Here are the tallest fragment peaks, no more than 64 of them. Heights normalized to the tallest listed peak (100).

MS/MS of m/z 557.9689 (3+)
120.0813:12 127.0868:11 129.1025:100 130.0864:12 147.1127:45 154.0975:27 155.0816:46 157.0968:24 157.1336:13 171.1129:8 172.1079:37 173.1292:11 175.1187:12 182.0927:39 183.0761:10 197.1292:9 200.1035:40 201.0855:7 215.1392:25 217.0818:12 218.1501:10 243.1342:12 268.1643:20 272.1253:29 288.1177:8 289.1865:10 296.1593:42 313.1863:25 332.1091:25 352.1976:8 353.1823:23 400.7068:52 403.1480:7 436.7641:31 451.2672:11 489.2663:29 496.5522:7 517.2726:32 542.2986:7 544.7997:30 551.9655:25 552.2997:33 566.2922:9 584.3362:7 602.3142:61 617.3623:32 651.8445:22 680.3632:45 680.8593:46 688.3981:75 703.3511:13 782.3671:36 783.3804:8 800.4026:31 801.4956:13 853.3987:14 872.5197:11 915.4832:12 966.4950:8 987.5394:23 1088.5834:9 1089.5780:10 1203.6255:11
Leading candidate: QAIGVDTDALAKAEAAK
Confidence: high
Other possibilities: none
Modifications: none | Elemental formula: C71H122N20O26 | Theoretical neutral mass: 1670.8839 Da | Mass error: +0.6 ppm | Matched intensity: 74% | Backbone bonds with an ion: 13 of 16 | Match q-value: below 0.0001 | Protein: Parvulin-like PPIase (CCNA_01971, A0A0H3C975) | Observed mass: 1670.885 Da
Annotation: 147.11 y1 | 218.15 y2 | 289.19 y3 | 489.27 y5 | 617.36 y6 | 688.40 y7 | 872.52 y9 | 436.76 y9(2+) | 987.54 y10 | 1088.58 y11 | 544.80 y11(2+) | 1203.63 y12 | 602.31 y12(2+) | 651.84 y13(2+) | 680.36 y14(2+) | 200.10 b2 | 313.19 b3 | 129.10 y1-H2O | 130.09 y1-NH3 | 182.09 b2-H2O | 183.08 b2-NH3 | 296.16 b3-NH3 | 352.20 b4-H2O | 353.18 b4-NH3 | 451.27 b5-H2O | 566.29 b6-H2O | 782.37 b8-H2O | 853.40 b9-H2O | 966.50 b10-H2O | 172.11 a2 | 551.97 p-H2O(3+) | 157.10 GV internal | 171.11 IG internal | 201.09 AE internal | 217.08 DT internal | 272.13 GVD internal | 288.12 TDA internal | 332.11 DTD internal | 403.15 DTDA internal | 552.30 p-H2O(3+) M+1 | 680.86 y14(2+) M+1 | 1089.58 y11 M+1

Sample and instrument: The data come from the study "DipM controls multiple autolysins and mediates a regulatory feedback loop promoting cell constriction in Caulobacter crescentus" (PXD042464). Organism(s): Caulobacter vibrioides. Sample details: strain: NA1000 derivative; material: cells; extract: anti-FLAG co-immunoprecipitation after formaldehyde crosslinking. For digestion, trypsin was used. Setup: Q Exactive Plus, HCD.